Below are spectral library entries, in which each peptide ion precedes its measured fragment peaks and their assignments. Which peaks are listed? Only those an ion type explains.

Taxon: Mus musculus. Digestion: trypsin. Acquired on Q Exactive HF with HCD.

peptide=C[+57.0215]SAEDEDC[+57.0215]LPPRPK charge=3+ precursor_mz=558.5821
> 102.0554 <8%> immonium E
> 129.1023 <53%> y1-18
> 130.0866 <8%> y1-17
> 133.0429 <23%> a1
> 147.1131 <11%> y1
> 220.0762 <7%> a2
> 248.0701 <6%> b2
> 297.6907 <9%> y5^2+
> 351.2136 <7%> int(PPR)
> 448.1494 <6%> b4
> 497.3200 <23%> y4
> 563.1733 <7%> b5
> 594.3723 <100%> y5
> 692.2158 <6%> b6
> 707.4508 <6%> y6
> 807.2422 <8%> b7
How sure: confident, 99%

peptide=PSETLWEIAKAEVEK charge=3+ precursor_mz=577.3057
> 102.0552 <31%> immonium E
> 129.1020 <100%> y1-18
> 130.0860 <39%> y1-17
> 147.1125 <61%> y1
> 157.0969 <41%> a2
> 159.0911 <58%> immonium W
> 167.0805 <16%> b2-18
> 185.0917 <33%> b2
> 187.1438 <14%> int(TL-28)
> 200.1393 <12%> int(AK)
> 201.0861 <12%> int(AE)
> 215.1384 <17%> int(TL)
> 217.0810 <16%> int(SE)
> 258.1435 <19%> y2-18
> 276.1537 <17%> y2
> 296.1236 <22%> b3-18
> 300.1187 <14%> int(SET-18)
> 314.1356 <18%> b3
> 316.1292 <12%> int(WE)
> 318.1288 <27%> int(SET)
> 375.2227 <11%> y3
> 397.1724 <13%> b4-18
> 415.1815 <13%> b4
> 429.2116 <11%> int(LWE)
> 500.2721 <12%> y9-17^2+
> 510.2552 <12%> b5-18
> 528.2634 <19%> b5
> 575.3013 <36%> y5
> 703.3973 <27%> y6
> 714.3411 <14%> b6
> 774.4325 <65%> y7
> 816.9202 <15%> y14^2+
> 843.3813 <19%> b7
> 887.5198 <29%> y8
> 1016.5627 <31%> y9
> 1202.6274 <21%> y10
How sure: confident, 99%

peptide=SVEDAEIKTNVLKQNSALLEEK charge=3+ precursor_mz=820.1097
> 101.0710 <9%> immonium Q
> 102.0553 <5%> immonium E
> 129.1023 <43%> y1-18
> 130.0860 <6%> y1-17
> 147.1127 <12%> y1
> 159.1127 <100%> a2
> 169.0972 <5%> b2-18
> 187.1077 <42%> b2
> 258.1438 <10%> y2-18
> 276.1556 <14%> y2
> 316.1140 <6%> int(EDA)
> 387.1876 <8%> y3-18
> 405.1983 <6%> y3
> 431.1755 <5%> b4
> 518.2806 <8%> y4
> 631.2549 <6%> b6
> 631.3701 <5%> y5
> 789.4308 <6%> y7
> 903.4691 <13%> y8
> 979.0405 <5%> y17^2+
> 1014.5233 <6%> y9-17
> 1031.5310 <15%> y9
> 1072.0760 <5%> y19^2+
> 1087.5255 <6%> b10
> 1136.6146 <11%> y20^2+
> 1159.6252 <9%> y10
> 1272.6980 <7%> y11
How sure: confident, 99%

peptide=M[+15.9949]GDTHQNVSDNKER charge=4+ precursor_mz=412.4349
> 101.0714 <33%> immonium Q
> 110.0716 <85%> immonium H
> 141.0648 <15%> b2-64
> 175.1192 <62%> y1
> 243.1078 <18%> int(QN)
> 273.6544 <48%> y4^2+
> 304.1632 <100%> y2
> 374.6821 <17%> y6^2+
> 421.1423 <15%> b4
> 432.2569 <68%> y3
> 494.1964 <23%> b5-64
> 529.2660 <18%> y4-17
> 546.3000 <43%> y4
> 661.3235 <40%> y5
> 731.3350 <17%> y6-17
> 748.3552 <74%> y6
How sure: confident, 99%